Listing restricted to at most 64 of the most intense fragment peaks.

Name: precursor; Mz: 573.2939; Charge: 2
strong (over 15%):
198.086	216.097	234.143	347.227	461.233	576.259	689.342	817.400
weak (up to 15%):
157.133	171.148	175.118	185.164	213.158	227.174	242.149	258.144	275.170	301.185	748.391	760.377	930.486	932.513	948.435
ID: GSALGALN[Deamidated]GEQK 0.99
PTMs: deamidation on N8
Formula: C47H80N14O19
Calculated monoisotopic mass: 1144.5724 Da
Matched intensity: 77%
Cleavages seen: 7 of 11
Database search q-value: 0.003
Residues whose order the peaks leave open: G1-A3, G9-E10, Q11-K12
Marked peaks:
275.170  y(2)
461.233  y(4)
576.259  y(5)
689.342  y(6)
760.377  y(7)
817.400  y(8)
930.486  y(9)
216.097  b(3)
258.144  y(2)-NH3
198.086  b(3)-H2O
242.149  internal ALG

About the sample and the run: The peptides come from proteins digested with trypsin. Source instrument: Q Exactive.